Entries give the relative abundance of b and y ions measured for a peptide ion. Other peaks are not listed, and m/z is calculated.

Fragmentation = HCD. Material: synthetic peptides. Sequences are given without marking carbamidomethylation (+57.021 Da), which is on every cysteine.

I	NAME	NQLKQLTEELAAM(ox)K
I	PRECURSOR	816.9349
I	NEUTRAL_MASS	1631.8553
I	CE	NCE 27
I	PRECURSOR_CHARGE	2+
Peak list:
147.113[1578] (y1)
243.109[9472] (b2)
294.148[2632] (y2)
356.193[6313] (b3)
365.185[3156] (y3)
436.222[3156] (y4)
542.785[1578] (b9++)
549.307[1578] (y5)
599.327[1578] (b10++)
612.346[2632] (b5)
634.846[1578] (b11++)
639.342[1578] (y11++)
670.364[526] (b12++)
678.349[526] (y6)
695.884[4211] (y12++)
725.430[2106] (b6)
807.392[3684] (y7)
908.439[4211] (y8)
955.521[526] (b8)
1084.563[1053] (b9)
1149.582[9999] (y10)
1197.647[1578] (b10)
1268.684[1578] (b11)
1277.677[4736] (y11)
1339.722[1578] (b12)
1390.761[2106] (y12)
$$$$

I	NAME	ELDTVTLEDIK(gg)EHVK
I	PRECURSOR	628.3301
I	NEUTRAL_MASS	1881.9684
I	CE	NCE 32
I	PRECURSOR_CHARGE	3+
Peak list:
147.113[2400] (y1)
243.134[2099] (b2)
246.181[1200] (y2)
358.161[1100] (b3)
377.714[300] (y5++)
383.240[1899] (y3)
434.256[600] (y6++)
459.209[1800] (b4)
491.769[1100] (y7++)
512.283[3798] (y4)
556.291[2300] (y8++)
558.277[400] (b5)
612.833[3798] (y9++)
659.325[500] (b6)
663.357[9999] (y10++)
712.891[3300] (y11++)
754.421[6000] (y5)
763.415[1300] (y12++)
820.928[2500] (y13++)
867.505[3000] (y6)
877.470[300] (y14++)
982.532[5898] (y7)
1111.574[7699] (y8)
1224.658[2300] (y9)
1325.706[2700] (y10)
1424.774[200] (y11)
$$$$

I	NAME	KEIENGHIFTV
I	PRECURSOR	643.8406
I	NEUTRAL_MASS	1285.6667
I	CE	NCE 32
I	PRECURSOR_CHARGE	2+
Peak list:
110.071[1600] (imm. H)
118.086[400] (y1)
219.134[3100] (y2)
258.145[700] (b2)
366.202[700] (y3)
371.229[600] (b3)
404.701[9999] (b7++)
461.243[4399] (b8++)
479.286[100] (y4)
500.271[300] (b4)
534.777[1899] (b9++)
585.301[1100] (b10++)
614.314[200] (b5)
616.345[200] (y5)
671.336[1400] (b6)
673.367[200] (y6)
787.410[300] (y7)
808.395[7997] (b7)
916.452[500] (y8)
921.479[3000] (b8)
1029.536[900] (y9)
1068.547[1000] (b9)
1158.579[500] (y10)
$$$$

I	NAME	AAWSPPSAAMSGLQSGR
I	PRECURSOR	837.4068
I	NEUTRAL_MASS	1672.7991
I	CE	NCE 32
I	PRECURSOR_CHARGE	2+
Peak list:
143.081[400] (b2)
175.119[300] (y1)
319.172[300] (y3)
329.161[800] (b3)
416.193[900] (b4)
447.231[200] (y4)
513.246[200] (b5)
581.288[1200] (y12++)
617.337[500] (y6)
629.814[9999] (y13++)
673.330[100] (y14++)
704.369[1100] (y7)
835.409[1000] (y8)
906.446[1100] (y9)
977.483[700] (y10)
1064.515[1000] (y11)
1161.568[3401] (y12)
1258.621[4499] (y13)
1345.653[1000] (y14)
$$$$